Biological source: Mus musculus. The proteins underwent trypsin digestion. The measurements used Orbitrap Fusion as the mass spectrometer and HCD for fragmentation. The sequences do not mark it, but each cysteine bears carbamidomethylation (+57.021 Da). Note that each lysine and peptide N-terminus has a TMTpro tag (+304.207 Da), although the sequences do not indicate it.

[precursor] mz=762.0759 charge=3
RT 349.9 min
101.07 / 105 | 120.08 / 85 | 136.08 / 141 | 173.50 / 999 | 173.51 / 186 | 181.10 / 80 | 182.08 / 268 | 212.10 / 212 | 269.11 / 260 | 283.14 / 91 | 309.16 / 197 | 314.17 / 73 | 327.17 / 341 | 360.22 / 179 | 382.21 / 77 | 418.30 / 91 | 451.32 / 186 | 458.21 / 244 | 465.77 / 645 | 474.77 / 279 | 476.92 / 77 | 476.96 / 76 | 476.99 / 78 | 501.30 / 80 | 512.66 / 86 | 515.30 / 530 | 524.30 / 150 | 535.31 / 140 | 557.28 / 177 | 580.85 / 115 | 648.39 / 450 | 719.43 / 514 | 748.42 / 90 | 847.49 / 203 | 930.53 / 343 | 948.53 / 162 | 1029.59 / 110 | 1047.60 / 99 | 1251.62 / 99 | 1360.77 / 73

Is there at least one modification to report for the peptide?
The answer is no.

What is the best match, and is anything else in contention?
{"ETLAQTVLAEVPTQMVSY": 0.99}

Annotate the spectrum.
imm. Q (101.07), imm. Y (136.08), y1 (182.08), y2 (269.11), int. PTQ-18 (309.16), int. LAE (314.17), int. PTQ (327.17), int. PTQM (458.21), b2 (535.31), int. PTQMV (557.28), b3 (648.39), b4 (719.43), b5 (847.49), b6-18 (930.53), b6 (948.53), b7-18 (1029.59), b7 (1047.60), b10 (1360.77)

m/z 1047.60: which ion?
m/z 1047.60 is b7: the first 7 residues (ETLAQTV), charge 1+.